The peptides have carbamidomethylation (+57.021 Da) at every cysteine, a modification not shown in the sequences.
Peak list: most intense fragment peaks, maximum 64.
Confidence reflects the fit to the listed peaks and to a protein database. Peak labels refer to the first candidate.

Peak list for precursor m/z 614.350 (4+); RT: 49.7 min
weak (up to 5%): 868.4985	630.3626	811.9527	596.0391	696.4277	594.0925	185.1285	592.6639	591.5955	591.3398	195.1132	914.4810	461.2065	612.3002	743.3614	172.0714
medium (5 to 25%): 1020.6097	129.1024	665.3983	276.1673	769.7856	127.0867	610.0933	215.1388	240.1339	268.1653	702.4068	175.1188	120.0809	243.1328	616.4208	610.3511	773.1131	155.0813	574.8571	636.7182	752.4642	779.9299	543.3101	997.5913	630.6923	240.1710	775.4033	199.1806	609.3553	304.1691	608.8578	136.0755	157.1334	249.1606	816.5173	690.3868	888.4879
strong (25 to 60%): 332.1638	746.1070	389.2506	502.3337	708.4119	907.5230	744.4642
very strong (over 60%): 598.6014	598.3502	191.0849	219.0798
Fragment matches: y1 +R at 175.1188; y2 +T at 276.1673; y3 +I at 389.2506; y4 +I at 502.3337; y6 +EL at 744.4642; y7 +Y at 907.5230; y8 +L at 1020.6097; y9^2 +K at 574.8571; y12^2 +LNK at 752.4642; y13^2 +K at 816.5173; y17^2 at 997.5913; y17^3 at 665.3983; y18^3 +E at 708.4119; y19^3 +I at 746.1070; y20^3 +A at 769.7856; b2 +M(+15.99)A at 219.0798; b3 +I at 332.1638; b4 +E at 461.2065; b2-64 at 155.0813; b3-64 at 268.1653; b7-64 at 612.3002; a2 at 191.0849; a3 at 304.1691; precursor-64^4 at 598.3502; precursor-17^4 at 610.0933; AI-28 internal at 157.1334; AI internal at 185.1285; IT internal at 215.1388; IE internal at 243.1328; immonium F at 120.0809; immonium Y at 136.0755; precursor-64^4 M+1 at 598.6014
Peptide candidates:
- M(+15.99)AIESAGFKLNKKLYELIITR [0.99]
PTMs: oxidation on M1
Molecular formula: C112H188N28O31S
Source protein: Calpain-1 catalytic subunit (CAPN1, P07384)
Order taken from the database: S5-F8, L10-K12, E16-L17

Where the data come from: Sample: Homo sapiens. The protein sample was treated with trypsin for digestion. Fragment ions were generated by HCD.